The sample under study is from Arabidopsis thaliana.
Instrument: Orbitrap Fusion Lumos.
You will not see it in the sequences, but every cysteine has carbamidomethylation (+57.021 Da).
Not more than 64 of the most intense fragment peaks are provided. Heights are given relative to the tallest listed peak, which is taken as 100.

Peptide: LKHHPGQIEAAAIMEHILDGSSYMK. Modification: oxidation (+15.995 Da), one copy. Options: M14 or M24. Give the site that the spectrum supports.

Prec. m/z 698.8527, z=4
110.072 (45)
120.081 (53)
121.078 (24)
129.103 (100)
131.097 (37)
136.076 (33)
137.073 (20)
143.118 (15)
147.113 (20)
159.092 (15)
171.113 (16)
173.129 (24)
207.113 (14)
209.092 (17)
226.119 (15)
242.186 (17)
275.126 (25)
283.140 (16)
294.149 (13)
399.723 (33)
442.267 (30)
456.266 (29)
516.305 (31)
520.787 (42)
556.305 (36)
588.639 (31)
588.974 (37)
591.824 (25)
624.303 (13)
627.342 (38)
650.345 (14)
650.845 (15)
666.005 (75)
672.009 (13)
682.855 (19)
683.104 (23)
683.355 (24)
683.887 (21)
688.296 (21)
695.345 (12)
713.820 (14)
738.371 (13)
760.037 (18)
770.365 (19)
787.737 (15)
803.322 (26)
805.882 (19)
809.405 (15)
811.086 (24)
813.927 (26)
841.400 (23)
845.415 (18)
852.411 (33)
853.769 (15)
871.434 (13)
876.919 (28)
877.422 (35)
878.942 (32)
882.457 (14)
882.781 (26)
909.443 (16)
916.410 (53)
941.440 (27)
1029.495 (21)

The position is M24, as in LKHHPGQIEAAAIMEHILDGSSYM[Oxidation]K. For b16^3 at 588.639, y7 at 803.322 and y8 at 916.410, M24 gives a match and placement on M14 gives none.

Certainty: 99%
Peaks accounted for: immonium H = 110.072 | y1-H2O = 129.103 | immonium Y = 136.076 | y1 = 147.113 | b2 = 242.186 | int HH = 275.126 | int PGQ = 283.140 | y2 = 294.149 | b7^2 = 399.723 | b8^2 = 456.266 | b4 = 516.305 | b9^2 = 520.787 | b10^2 = 556.305 | b16^3 = 588.639 | b16^3 isotope = 588.974 | b11^2 = 591.824 | y6-CH4SO = 624.303 | b12^2 = 627.342 | precursor-CH4SO^4 = 682.855 | precursor-CH4SO^4 isotope = 683.104 | precursor-CH4SO^4 2nd isotope = 683.355 | b13^2 = 683.887 | y6 = 688.296 | y12^2 = 713.820 | y13-CH4SO^2 = 738.371 | y13^2 = 770.365 | y7 = 803.322 | y14^2 = 805.882 | y15-CH4SO^2 = 809.405 | b15^2 = 813.927 | y15^2 = 841.400 | y8-CH4SO = 852.411 | y16^2 = 876.919 | y16^2 isotope = 877.422 | b16^2 = 882.457 | y17-CH4SO^2 = 909.443 | y8 = 916.410 | y17^2 = 941.440 | y9 = 1029.495